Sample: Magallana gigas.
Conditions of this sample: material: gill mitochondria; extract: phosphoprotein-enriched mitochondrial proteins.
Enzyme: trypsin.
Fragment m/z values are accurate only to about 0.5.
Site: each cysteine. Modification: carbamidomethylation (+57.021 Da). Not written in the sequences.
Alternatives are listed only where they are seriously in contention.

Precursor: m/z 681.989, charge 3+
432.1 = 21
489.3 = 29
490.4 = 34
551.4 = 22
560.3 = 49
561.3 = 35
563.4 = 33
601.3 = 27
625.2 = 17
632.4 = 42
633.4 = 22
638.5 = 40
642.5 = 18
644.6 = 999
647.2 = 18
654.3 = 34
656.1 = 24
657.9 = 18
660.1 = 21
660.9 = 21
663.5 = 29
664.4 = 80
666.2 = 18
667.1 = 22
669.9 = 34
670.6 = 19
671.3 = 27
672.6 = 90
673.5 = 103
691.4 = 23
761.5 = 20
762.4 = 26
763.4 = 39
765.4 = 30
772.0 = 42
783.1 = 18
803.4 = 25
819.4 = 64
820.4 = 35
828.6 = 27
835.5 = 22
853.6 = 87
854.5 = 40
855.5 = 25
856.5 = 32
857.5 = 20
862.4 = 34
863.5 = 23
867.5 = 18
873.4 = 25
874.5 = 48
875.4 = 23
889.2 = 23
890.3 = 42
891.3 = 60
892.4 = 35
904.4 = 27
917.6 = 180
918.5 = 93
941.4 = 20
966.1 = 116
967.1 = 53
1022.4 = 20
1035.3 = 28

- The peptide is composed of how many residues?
  A total of 18 residues.

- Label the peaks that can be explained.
  632.4 = y5 | 633.4 = y5 13C | 644.6 = y17 3+ | 853.6 = y14 2+ | 862.4 = y7 | 863.5 = y7 13C | 904.4 = b9 | 917.6 = y16 2+ | 966.1 = y17 2+

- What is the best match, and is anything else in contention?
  {"IPGAYGDTEMFTEEDIKK": 0.99}

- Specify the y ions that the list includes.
  y5, y7, y14, y16 and y17.